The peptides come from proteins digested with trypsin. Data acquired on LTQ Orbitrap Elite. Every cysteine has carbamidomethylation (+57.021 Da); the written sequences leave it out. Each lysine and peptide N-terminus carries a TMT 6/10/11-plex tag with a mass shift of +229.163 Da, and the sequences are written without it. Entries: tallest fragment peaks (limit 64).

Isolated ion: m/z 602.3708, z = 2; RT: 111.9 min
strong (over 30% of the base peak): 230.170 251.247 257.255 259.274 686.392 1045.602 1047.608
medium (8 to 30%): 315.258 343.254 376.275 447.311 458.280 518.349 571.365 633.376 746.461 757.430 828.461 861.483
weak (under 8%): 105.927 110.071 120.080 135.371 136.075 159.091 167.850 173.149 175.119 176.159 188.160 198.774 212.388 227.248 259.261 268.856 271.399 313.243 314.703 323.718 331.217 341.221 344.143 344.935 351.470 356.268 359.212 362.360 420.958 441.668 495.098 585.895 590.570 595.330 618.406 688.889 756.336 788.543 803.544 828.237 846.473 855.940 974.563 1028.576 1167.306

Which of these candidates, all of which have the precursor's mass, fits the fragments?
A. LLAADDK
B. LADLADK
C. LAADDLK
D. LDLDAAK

Select D (LDLDAAK). How many b and y ions match? 4 for A, 4 for B, 4 for C and 12 for D.

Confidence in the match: 0.99
Fragment matches: 376.275 [y1] | 447.311 [y2] | 518.349 [y3] | 633.376 [y4] | 746.461 [y5] | 861.483 [y6] | 343.254 [b1] | 458.280 [b2] | 571.365 [b3] | 686.392 [b4] | 757.430 [b5] | 828.461 [b6] | 315.258 [a1] | 344.143 [DLD internal] | 230.170 [intact tag]